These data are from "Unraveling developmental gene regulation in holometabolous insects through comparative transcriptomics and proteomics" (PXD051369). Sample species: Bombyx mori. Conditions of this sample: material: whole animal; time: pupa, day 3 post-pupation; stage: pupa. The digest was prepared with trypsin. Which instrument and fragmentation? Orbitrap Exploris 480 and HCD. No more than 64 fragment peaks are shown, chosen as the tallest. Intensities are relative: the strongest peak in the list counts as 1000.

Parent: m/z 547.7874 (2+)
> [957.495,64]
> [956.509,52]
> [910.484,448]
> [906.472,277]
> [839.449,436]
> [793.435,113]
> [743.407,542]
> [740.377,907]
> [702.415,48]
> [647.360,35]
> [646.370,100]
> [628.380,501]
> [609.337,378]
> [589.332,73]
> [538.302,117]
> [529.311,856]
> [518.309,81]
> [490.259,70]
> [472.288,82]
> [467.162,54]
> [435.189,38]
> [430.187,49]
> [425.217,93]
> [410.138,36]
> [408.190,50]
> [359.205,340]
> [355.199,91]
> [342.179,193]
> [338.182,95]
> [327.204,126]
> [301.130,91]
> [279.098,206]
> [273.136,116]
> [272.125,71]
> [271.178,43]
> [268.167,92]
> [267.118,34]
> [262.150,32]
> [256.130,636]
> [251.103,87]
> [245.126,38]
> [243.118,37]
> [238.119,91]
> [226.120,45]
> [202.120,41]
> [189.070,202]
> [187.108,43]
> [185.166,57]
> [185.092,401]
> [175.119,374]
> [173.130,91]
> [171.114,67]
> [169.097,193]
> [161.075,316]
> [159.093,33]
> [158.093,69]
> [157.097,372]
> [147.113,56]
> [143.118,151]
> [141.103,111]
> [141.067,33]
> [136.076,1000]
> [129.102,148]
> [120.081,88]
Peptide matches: {"SPAVMALSYR": "99%"}
Calculated monoisotopic mass: 1093.5590 Da
Cleavage: one end was not made by the enzyme
What each peak is: {"imm(Y)": 136.076, "int(PA-CO)": 141.103, "int(AV-CO)": 143.118, "a2": 157.097, "y1-NH3": 158.093, "int(PA)": 169.097, "int(AV)": 171.114, "y1": 175.119, "b2": 185.092, "b3-H2O": 238.119, "int(SY)": 251.103, "b3": 256.130, "int(PAV)": 268.167, "a4": 327.204, "y2": 338.182, "b4": 355.199, "y3-NH3": 408.190, "y3": 425.217, "y4": 538.302, "y5": 609.337, "y6": 740.377, "y7": 839.449, "y8": 910.484}